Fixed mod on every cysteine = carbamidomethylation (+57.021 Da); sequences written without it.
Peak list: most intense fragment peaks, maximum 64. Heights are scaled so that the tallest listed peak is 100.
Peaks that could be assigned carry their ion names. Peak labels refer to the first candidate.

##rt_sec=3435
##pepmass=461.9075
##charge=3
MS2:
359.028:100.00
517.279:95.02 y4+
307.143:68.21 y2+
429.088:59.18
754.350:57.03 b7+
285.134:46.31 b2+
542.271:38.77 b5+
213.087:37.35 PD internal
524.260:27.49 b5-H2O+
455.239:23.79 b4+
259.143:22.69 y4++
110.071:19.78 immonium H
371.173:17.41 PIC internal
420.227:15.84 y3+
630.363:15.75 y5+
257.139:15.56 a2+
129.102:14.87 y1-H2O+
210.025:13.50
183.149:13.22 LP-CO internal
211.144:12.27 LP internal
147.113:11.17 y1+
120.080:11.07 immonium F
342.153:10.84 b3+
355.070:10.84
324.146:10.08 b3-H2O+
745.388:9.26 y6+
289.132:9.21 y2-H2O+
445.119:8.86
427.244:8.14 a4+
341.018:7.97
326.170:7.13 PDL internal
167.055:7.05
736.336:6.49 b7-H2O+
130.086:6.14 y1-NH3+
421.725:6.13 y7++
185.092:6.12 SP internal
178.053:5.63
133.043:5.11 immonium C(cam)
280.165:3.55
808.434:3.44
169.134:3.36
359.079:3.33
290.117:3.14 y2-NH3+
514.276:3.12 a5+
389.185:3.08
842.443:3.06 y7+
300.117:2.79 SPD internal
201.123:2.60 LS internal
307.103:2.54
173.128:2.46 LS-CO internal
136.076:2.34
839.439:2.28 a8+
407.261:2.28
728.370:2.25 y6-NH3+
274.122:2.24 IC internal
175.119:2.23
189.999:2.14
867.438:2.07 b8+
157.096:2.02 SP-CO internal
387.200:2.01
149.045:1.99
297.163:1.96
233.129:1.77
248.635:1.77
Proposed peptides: {"HFGLSPDLPICK": "near certain, 99%"}
Formula: C63H98N16O17S; Theoretical neutral mass: 1382.7017 Da; Error: -0.7 ppm; Matched intensity: 73%; Bond coverage: 10 of 11; Measured neutral mass: 1382.701 Da; Specificity: one end was not made by the enzyme

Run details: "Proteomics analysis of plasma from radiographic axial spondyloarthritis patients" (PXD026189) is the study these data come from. The sample originates from Homo sapiens. Proteins were digested with trypsin. Tandem mass spectra were obtained on Q Exactive HF.